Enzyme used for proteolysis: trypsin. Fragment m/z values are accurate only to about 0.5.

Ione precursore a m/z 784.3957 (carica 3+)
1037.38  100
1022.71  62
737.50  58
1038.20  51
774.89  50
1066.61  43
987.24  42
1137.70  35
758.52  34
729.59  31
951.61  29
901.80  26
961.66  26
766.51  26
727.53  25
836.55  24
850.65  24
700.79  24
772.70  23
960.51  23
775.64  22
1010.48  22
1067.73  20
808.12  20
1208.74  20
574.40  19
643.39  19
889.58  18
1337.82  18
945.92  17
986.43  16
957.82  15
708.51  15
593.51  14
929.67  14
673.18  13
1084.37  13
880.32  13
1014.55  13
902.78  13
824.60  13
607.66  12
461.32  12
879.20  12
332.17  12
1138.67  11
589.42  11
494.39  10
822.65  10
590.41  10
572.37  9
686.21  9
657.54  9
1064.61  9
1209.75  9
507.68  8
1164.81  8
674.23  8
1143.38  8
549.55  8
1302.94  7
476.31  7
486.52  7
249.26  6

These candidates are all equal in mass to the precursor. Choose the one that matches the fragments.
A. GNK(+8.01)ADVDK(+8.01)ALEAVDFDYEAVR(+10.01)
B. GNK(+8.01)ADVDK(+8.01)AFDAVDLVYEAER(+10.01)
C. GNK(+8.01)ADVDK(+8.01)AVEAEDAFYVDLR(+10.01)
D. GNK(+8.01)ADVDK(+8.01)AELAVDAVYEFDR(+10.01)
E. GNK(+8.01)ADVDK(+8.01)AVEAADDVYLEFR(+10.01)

GNK(+8.01)ADVDK(+8.01)AVEAADDVYLEFR(+10.01), labeled E. The b and y ions that match come to 9 for A, 12 for B, 18 for C, 9 for D and 32 for E.

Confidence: 0.99
Labelled peaks:
| m/z | ion |
|---|---|
| 332.17 | y(2) |
| 461.32 | y(3) |
| 574.40 | y(4) |
| 737.50 | y(5) |
| 836.55 | y(6) |
| 951.61 | y(7) |
| 1066.61 | y(8) |
| 1137.70 | y(9) |
| 1208.74 | y(10) |
| 1337.82 | y(11) |
| 822.65 | y(14)^2+ |
| 880.32 | y(15)^2+ |
| 929.67 | y(16)^2+ |
| 987.24 | y(17)^2+ |
| 1022.71 | y(18)^2+ |
| 727.53 | y(19)^3+ |
| 494.39 | b(5) |
| 593.51 | b(6) |
| 708.51 | b(7) |
| 572.37 | b(11)^2+ |
| 643.39 | b(13)^2+ |
| 758.52 | b(15)^2+ |
| 808.12 | b(16)^2+ |
| 889.58 | b(17)^2+ |
| 1010.48 | b(19)^2+ |
| 1084.37 | b(20)^2+ |
| 1067.73 | y(8) 13C |
| 1138.67 | y(9) 13C |
| 1209.75 | y(10) 13C |